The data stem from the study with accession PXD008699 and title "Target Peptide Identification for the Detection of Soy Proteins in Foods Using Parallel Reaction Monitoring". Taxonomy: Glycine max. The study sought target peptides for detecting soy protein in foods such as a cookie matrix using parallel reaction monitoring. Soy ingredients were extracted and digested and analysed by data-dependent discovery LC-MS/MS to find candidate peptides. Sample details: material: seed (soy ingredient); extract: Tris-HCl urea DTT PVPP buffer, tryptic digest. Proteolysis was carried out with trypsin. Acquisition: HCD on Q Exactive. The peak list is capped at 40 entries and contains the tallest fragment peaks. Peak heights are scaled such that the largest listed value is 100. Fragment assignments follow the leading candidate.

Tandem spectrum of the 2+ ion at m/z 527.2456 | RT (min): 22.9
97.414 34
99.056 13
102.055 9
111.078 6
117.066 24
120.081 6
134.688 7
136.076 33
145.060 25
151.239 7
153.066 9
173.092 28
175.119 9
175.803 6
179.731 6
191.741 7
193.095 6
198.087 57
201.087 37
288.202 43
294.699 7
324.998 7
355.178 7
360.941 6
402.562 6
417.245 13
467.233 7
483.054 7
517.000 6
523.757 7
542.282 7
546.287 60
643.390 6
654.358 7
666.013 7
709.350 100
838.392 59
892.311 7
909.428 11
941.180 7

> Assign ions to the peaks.
102.055 (Imm-E), 117.066 (a2), 136.076 (Imm-Y), 145.060 (b2), 173.092 (internal-AE-CO), 175.119 (y1), 198.087 (b3-H2O), 201.087 (internal-AE), 288.202 (y2), 355.178 (y5²⁺), 417.245 (y3), 546.287 (y4), 709.350 (y5), 838.392 (y6), 909.428 (y7)

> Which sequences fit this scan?
GSAEYEELR [0.99]

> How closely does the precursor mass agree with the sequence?
Referenced to the computed m/z of 527.2460, the error is -0.8 ppm.

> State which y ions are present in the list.
y1, y2, y3, y4, y5, y6 and y7.